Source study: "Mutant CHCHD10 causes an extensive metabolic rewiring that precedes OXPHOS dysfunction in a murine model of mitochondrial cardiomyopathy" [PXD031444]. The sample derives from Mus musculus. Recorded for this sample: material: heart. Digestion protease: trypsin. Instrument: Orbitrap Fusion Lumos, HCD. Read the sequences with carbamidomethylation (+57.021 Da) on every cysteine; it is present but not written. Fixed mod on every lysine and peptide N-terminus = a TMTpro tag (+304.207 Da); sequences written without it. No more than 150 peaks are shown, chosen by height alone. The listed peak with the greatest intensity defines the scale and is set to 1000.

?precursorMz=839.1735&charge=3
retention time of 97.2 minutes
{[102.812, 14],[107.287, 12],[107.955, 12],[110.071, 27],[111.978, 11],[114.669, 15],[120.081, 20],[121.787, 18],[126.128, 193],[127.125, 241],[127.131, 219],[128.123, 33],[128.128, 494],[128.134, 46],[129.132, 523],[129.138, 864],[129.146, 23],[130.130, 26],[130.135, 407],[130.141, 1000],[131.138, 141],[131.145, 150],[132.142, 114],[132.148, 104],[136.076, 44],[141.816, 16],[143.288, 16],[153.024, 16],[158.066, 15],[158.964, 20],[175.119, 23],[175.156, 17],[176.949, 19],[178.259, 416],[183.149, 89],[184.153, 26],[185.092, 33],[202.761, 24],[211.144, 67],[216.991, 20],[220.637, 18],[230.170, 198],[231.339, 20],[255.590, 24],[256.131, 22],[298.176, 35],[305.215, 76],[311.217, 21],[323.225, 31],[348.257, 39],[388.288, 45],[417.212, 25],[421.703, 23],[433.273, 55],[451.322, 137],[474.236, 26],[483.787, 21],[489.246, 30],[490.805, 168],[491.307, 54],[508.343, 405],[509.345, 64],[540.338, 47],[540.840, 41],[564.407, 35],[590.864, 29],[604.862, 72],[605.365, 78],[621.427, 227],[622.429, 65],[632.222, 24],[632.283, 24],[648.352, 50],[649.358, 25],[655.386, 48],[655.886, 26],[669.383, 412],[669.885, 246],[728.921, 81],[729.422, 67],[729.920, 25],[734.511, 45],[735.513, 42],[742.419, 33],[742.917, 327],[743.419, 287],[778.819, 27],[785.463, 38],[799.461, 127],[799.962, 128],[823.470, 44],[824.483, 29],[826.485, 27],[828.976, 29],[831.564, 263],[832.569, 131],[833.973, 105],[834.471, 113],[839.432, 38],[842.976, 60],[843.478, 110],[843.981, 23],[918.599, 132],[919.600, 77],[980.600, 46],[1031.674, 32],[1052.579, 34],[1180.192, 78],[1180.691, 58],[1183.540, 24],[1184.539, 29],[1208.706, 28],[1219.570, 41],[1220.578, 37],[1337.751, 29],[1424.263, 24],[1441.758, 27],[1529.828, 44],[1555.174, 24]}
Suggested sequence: QKDVEEFLSPLLGK, 0.99
Calculated monoisotopic mass: 2514.4879 Da
Bonds covered: 12 of 13
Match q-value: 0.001
Termini: one end was not made by the enzyme
Peak labels: 451.322 (y1), 508.343 (y2), 621.427 (y3), 311.217 (y3²⁺), 734.511 (y4), 831.564 (y5), 918.599 (y6), 1031.674 (y7), 433.273 (b1), 980.600 (b3), 490.805 (b3²⁺), 540.338 (b4²⁺), 1208.706 (b5), 604.862 (b5²⁺), 1337.751 (b6), 669.383 (b6²⁺), 742.917 (b7²⁺), 799.461 (b8²⁺), 842.976 (b9²⁺), 833.973 (b9-H2O²⁺), 183.149 (internal PL-CO), 185.092 (internal SP), 211.144 (internal PL), 298.176 (internal LSP), 120.081 (imm(F)), 305.215 (intact tag), 126.128 (reporter), 127.125 (reporter), 127.131 (reporter), 128.123 (reporter), 128.128 (reporter), 128.134 (reporter), 129.132 (reporter), 129.138 (reporter), 130.130 (reporter), 130.135 (reporter), 130.141 (reporter), 131.138 (reporter), 131.145 (reporter), 132.142 (reporter), 132.148 (reporter), 184.153 (internal PL-CO 13C), 491.307 (b3²⁺ 13C), 509.345 (y2 13C), 540.840 (b4²⁺ 13C), 605.365 (b5²⁺ 13C), 622.429 (y3 13C), 669.885 (b6²⁺ 13C), 735.513 (y4 13C), 743.419 (b7²⁺ 13C), 799.962 (b8²⁺ 13C), 832.569 (y5 13C), 834.471 (b9-H2O²⁺ 13C), 843.478 (b9²⁺ 13C), 843.981 (b9²⁺ 13C2), 919.600 (y6 13C)